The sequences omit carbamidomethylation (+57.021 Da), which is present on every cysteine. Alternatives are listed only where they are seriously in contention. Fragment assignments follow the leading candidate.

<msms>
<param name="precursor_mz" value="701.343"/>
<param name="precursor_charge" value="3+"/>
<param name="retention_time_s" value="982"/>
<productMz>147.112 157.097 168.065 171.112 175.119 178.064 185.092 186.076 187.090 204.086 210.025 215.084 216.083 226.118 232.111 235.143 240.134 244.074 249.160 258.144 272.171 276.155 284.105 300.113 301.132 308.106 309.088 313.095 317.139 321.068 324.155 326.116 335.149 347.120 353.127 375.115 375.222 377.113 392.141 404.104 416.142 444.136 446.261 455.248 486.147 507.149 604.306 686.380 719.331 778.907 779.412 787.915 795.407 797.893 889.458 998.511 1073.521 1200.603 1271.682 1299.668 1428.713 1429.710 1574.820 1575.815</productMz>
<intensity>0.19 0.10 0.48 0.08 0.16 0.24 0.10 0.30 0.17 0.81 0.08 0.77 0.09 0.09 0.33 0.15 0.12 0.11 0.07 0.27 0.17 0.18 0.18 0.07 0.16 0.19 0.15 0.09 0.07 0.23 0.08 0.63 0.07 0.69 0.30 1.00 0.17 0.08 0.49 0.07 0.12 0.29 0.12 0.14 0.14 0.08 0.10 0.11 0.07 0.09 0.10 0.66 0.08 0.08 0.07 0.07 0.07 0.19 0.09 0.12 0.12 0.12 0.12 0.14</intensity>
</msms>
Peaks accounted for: 147.112 is y1+ | 276.155 is y2+ | 375.222 is y3+ | 446.261 is y4+ | 317.139 is b2+ | 258.144 is y2-H2O+ | 300.113 is b2-NH3+ | 604.306 is b11-H2O++ | 168.065 is ox HexNAc-2H2O | 186.076 is ox HexNAc-H2O | 204.086 is ox HexNAc | 686.380 is Y0++ | 787.915 is Y1++ | 889.458 is Y2++ | 1574.820 is Y1+ | 1575.815 is Y1+ 13C
Candidate: CRPIN[Glycan:HexNAc2Hex2]ATLAVEK (confidence 90%)
Share of listed intensity explained: 30%
Measured neutral mass: 2101.007 Da
Order not fixed by the main ion series: C1-R2, P3-L8

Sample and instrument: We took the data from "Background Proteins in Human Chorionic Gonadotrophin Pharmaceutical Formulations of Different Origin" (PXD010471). Material from Homo sapiens was analysed. Formulations dissolved in 50 mM TEAB, reduced with DTT, alkylated with iodoacetamide, trypsin-digested overnight; LC-MS/MS on a Q Exactive. Protease for the digest: trypsin. Spectra from Q Exactive, fragmentation method HCD.